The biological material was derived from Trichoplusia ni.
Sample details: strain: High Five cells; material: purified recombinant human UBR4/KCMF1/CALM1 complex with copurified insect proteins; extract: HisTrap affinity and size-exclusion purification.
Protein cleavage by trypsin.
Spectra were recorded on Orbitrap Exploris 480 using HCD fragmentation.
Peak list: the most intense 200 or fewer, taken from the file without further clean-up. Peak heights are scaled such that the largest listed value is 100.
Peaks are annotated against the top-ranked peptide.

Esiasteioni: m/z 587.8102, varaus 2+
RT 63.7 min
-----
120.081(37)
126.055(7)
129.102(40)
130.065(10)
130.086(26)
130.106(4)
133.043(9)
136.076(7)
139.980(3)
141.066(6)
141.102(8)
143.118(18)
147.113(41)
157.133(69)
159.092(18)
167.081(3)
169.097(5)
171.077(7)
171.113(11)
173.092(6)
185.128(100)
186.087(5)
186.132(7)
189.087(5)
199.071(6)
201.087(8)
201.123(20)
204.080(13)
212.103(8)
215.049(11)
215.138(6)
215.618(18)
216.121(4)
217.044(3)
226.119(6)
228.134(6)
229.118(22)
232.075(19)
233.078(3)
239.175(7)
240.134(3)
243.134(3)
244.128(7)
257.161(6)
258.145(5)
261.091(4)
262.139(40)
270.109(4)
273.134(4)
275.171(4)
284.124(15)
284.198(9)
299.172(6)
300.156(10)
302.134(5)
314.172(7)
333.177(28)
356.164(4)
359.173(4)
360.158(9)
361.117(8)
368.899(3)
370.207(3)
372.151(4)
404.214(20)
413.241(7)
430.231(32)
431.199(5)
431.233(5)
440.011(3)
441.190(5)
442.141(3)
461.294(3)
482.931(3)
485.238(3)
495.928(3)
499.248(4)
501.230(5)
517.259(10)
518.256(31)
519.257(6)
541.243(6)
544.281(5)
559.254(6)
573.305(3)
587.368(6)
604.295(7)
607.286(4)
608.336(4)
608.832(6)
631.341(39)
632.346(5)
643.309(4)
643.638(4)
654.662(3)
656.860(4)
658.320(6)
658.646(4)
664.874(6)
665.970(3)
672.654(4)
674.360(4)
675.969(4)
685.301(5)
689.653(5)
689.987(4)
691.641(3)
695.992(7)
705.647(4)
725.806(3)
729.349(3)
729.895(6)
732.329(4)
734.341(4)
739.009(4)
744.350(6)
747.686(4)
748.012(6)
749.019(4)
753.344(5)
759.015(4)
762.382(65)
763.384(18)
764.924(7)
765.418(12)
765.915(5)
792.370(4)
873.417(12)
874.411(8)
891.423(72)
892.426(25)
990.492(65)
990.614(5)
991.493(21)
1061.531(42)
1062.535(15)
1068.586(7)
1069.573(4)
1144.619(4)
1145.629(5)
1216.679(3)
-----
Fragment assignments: 147.11 = y1 +K | 262.14 = y2 +D | 333.18 = y3 +A | 404.21 = y4 +A | 518.26 = y5 +N | 631.34 = y6 +L | 762.38 = y7 +M | 891.42 = y8 +E | 990.49 = y9 +V | 1061.53 = y10 +A | 185.13 = b2 +IA | 284.20 = b3 +V | 413.24 = b4 +E | 544.28 = b5 +M | 129.10 = y1-H2O | 130.09 = y1-NH3 | 244.13 = y2-H2O | 501.23 = y5-NH3 | 873.42 = y8-H2O | 157.13 = a2 | 143.12 = internal AV-CO | 171.11 = internal AV | 186.09 = internal NA | 201.12 = internal VE-CO | 228.13 = internal LN | 229.12 = internal VE | 261.09 = internal EM | 299.17 = internal LNA | 300.16 = internal AVE | 359.17 = internal MLN | 360.16 = internal VEM | 370.21 = internal LNAA | 372.15 = internal NAAD | 431.20 = internal AVEM | 130.11 = y1-H2O+i | 186.13 = b2+i | 519.26 = y5+i | 632.35 = y6+i | 763.38 = y7+i | 892.43 = y8+i | 991.49 = y9+i | 1062.54 = y10+i
Suggested sequence: IAVEMLNAADK - 0.99
Modifications: none
Molecular formula: C50H87N13O17S
Matched intensity: 60%
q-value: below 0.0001
Protein's organism: Trichoplusia ni
Neutral mass: 1173.606 Da
Residues whose order the peaks leave open: none